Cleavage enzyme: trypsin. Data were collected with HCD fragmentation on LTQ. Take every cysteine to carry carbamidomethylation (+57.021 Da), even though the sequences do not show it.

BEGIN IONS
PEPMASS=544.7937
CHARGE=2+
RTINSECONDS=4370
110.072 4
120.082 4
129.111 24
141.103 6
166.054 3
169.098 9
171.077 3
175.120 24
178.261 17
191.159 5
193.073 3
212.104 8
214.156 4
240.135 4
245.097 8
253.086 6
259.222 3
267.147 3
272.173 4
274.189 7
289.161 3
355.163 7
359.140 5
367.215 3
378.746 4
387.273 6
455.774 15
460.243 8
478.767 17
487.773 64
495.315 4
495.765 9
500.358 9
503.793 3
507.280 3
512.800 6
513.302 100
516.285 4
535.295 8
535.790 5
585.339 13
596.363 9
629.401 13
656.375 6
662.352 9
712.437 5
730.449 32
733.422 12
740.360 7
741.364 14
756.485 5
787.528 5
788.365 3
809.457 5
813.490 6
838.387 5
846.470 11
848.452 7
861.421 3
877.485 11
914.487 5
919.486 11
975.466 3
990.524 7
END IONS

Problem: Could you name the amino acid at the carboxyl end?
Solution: R, arginine.

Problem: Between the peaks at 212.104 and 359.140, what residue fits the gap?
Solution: It works out to 147.036, which fits methionine (M) with oxidation (residue mass 147.035).

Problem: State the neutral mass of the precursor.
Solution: From (m/z − 1.00728) × 2 we get 1087.573 Da.

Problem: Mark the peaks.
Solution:
y1	175.120
y2	274.189
y3	387.273
y4	500.358
y5	629.401
y6	730.449
y7	877.485
y8^2	487.773
y9^2	516.285
b3	212.104
b4	359.140
y6-H2O	712.437
y7-CH4SO	813.490
y8-CH4SO^2	455.774
y8-H2O^2	478.767
y9-H2O^2	507.280
p-H2O^2	535.790

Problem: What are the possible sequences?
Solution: GGPM[+15.9949]TELIVR - 99%

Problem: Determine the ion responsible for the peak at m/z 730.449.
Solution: The ion y6 gives the peak at m/z 730.449; it corresponds to the last 6 residues (TELIVR), charge 1+.

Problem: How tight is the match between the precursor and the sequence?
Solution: Expected m/z 544.7921; deviation +3.0 ppm.

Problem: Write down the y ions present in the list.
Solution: y1, y2, y3, y4, y5, y6, y7, y8 and y9.